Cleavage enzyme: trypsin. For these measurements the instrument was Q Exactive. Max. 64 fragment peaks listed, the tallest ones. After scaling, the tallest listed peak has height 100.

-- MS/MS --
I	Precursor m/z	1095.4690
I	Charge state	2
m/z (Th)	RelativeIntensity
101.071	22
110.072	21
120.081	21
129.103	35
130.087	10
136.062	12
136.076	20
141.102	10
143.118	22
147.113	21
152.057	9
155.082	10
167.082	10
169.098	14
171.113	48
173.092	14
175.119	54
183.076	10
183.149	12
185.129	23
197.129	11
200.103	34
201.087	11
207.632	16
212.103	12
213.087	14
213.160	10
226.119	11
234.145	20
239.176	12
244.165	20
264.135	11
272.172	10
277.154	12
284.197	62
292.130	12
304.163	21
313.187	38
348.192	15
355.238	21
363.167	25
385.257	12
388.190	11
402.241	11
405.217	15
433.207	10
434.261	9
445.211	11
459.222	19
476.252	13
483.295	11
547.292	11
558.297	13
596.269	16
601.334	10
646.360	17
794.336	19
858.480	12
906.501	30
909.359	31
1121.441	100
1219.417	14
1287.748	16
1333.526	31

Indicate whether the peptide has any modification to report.
Yes. Mods: phosphorylation on S13.

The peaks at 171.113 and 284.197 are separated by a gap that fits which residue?
The residue mass of leucine or isoleucine (L/I) is 113.084, which matches the gap of 113.084.

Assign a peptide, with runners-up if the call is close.
AVLAQYLPDPDDS(+79.97)EYEER
Estimated confidence: confident
Other candidates: nothing close

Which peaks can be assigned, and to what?
immonium Q (101.071); immonium Y (136.076); a2 (143.118); b2 (171.113); y1 (175.119); b3 (284.197); y2 (304.163); int. LAQ (313.187); b4 (355.238); int. AQY (363.167); int. QYL (405.217); y3 (433.207); int. LAQY (476.252); b5 (483.295); y4 (596.269); b6 (646.360); y6-H3PO4 (794.336); y7-H3PO4 (909.359); y9-H3PO4 (1121.441); y9 (1219.417); y11-H3PO4 (1333.526)

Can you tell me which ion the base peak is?
The ion observed at m/z 1121.441 is y9-H3PO4. It represents the last 9 residues (PDDSEYEER), charge 1+ after loss of phosphoric acid.

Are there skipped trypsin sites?
Missed sites: 0.

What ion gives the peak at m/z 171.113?
At m/z 171.113 the ion is b2, which denotes the first 2 residues (AV), charge 1+.

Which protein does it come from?
Ima1 N-terminal domain-containing protein (NCU03345, Q1K524), residues 94 to 111.